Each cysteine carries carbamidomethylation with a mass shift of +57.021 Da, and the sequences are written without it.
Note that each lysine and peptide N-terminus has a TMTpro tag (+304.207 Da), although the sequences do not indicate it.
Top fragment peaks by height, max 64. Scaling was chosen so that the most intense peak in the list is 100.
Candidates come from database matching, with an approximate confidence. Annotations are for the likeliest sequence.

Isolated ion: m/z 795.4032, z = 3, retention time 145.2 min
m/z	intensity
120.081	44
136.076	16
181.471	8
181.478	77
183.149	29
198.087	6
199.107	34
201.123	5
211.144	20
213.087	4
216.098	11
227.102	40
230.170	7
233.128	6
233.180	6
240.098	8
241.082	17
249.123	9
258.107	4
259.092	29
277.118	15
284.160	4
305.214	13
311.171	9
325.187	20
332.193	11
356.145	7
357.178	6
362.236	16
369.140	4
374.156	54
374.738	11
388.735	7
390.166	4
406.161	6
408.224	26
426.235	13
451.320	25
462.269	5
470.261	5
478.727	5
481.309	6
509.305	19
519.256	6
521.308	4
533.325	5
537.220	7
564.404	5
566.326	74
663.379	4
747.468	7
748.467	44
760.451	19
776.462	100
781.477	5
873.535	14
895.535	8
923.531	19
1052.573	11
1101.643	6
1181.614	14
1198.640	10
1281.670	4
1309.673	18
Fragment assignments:
374.16: y3
537.22: y4
362.24: b1
509.31: b2
566.33: b3
663.38: b4
776.46: b5
923.53: b6
1052.57: b7
1181.61: b8
1309.67: b9
259.09: y2-H2O
356.15: y3-H2O
481.31: a2
748.47: a5
895.54: a6
183.15: PI-CO internal
198.09: NT-H2O internal
199.11: PE-CO internal
211.14: PI internal
216.10: NT internal
227.10: PE internal
240.10: EQ-H2O internal
249.12: FE-CO internal
258.11: EQ internal
277.12: FE internal
325.19: PIN internal
390.17: YPE internal
406.16: FEE internal
426.24: PINT internal
120.08: imm(F)
136.08: imm(Y)
305.21: tag ion
Top candidate: GFGPIFEEQPINTIYPEE [confident, 99%]
Mods: only the fixed ones
Matched intensity: 68%
Bond coverage: 11 of 17
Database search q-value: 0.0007
Neutral mass: 2383.188 Da
Order not shown by the fragments: P10-I14, P16-E18

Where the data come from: Species listed for the study: Homo sapiens and Mus musculus. Urea lysis, reduction and alkylation, methanol-chloroform precipitation, Lys-C/trypsin digestion, TMTpro 16-plex labelling, high-pH reverse-phase fractionation into 20 pooled fractions, LC-MS/MS on an Orbitrap Eclipse. The peptides come from proteins digested with trypsin. Tandem mass spectra were obtained on Orbitrap Eclipse by means of HCD fragmentation.